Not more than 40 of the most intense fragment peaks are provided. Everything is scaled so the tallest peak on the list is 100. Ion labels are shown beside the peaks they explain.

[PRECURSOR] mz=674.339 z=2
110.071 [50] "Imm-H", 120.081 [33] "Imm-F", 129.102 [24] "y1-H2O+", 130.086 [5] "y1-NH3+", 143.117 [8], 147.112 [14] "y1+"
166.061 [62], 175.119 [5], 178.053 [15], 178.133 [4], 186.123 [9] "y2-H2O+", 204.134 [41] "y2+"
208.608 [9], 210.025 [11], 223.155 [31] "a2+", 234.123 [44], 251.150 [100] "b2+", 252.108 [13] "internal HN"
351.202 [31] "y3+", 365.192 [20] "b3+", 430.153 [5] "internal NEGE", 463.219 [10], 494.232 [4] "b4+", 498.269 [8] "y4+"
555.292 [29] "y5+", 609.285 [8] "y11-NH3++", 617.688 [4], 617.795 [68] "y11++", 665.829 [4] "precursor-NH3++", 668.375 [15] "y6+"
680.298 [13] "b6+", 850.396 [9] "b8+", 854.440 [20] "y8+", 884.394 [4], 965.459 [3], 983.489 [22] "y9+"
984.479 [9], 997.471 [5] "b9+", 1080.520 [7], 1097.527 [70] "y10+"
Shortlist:
- IHNEGEIGFFGK (prob. 0.99)
Matched intensity: 77% | Taxon: Amycolatopsis mediterranei | Residues whose order the peaks leave open: G5-E6

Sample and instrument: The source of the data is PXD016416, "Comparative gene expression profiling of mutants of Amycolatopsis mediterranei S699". Species sampled: Amycolatopsis mediterranei S699. Sample conditions: material: cells. Digestion of the proteins employed trypsin. Analysis was carried out on Q Exactive.